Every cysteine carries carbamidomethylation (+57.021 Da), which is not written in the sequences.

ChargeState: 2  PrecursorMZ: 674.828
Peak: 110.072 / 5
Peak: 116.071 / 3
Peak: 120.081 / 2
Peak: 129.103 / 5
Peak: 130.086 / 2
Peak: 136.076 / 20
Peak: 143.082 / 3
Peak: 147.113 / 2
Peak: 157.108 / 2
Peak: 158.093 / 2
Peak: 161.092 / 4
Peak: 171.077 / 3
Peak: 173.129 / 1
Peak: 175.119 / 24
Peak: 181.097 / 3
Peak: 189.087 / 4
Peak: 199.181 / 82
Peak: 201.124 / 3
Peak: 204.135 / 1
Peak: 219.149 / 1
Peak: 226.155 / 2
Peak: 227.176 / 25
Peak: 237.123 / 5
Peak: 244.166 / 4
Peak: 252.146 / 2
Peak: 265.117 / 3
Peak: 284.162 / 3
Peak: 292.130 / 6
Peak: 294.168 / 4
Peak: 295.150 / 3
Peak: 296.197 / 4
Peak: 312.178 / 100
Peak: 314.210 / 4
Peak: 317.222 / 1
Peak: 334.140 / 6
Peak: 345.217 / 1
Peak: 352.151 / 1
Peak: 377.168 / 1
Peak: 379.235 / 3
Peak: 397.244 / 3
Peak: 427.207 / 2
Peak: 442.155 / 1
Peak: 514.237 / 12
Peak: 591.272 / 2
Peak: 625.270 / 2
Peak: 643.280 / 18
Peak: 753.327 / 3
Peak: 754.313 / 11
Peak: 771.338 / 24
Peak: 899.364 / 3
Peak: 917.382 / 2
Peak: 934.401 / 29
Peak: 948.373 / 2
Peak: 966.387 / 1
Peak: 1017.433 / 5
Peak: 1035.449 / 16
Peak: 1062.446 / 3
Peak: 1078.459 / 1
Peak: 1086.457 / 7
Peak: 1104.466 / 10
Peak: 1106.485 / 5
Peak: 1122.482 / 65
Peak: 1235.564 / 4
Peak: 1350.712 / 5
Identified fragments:
* 175.119 = y1
* 312.178 = y2
* 427.207 = y3
* 514.237 = y4
* 643.280 = y5
* 771.338 = y6
* 934.401 = y7
* 1035.449 = y8
* 1122.482 = y9
* 1235.564 = y10
* 227.176 = b2
* 314.210 = b3
* 157.108 = y1-H2O
* 158.093 = y1-NH3
* 294.168 = y2-H2O
* 295.150 = y2-NH3
* 625.270 = y5-H2O
* 753.327 = y6-H2O
* 754.313 = y6-NH3
* 377.168 = y6-H2O(2+)
* 917.382 = y7-NH3
* 1017.433 = y8-H2O
* 1104.466 = y9-H2O
* 296.197 = b3-H2O
* 397.244 = b4-H2O
* 199.181 = a2
* 161.092 = int. ST-CO
* 171.077 = int. ST-H2O
* 173.129 = int. IS-CO
* 189.087 = int. ST
* 201.124 = int. IS
* 237.123 = int. TY-CO
* 265.117 = int. TY
* 292.130 = int. YQ
* 334.140 = int. STY-H2O
* 352.151 = int. STY
* 110.072 = Imm-H
* 136.076 = Imm-Y
First choice: LISTYQESDHR
ID confidence: 99%
Not ruled out: none
Calculated monoisotopic mass: 1347.6419 Da
Residues whose order the peaks leave open: none

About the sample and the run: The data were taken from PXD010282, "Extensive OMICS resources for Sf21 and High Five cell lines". Species listed for the study: Spodoptera frugiperda and Trichoplusia ni. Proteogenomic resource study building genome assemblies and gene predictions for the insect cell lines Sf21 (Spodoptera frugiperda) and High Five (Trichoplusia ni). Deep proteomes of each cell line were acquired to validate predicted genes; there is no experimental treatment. Recorded for this sample: strain: Sf21; material: cells; extract: tryptic peptides, high pH reversed-phase prefractionated; method: MaxQuant Andromeda peak list, HCD FTMS. Digestion of the proteins employed trypsin. These are deconvoluted peaks, so an ion of higher charge, the precursor included, can appear at its 1+ m/z.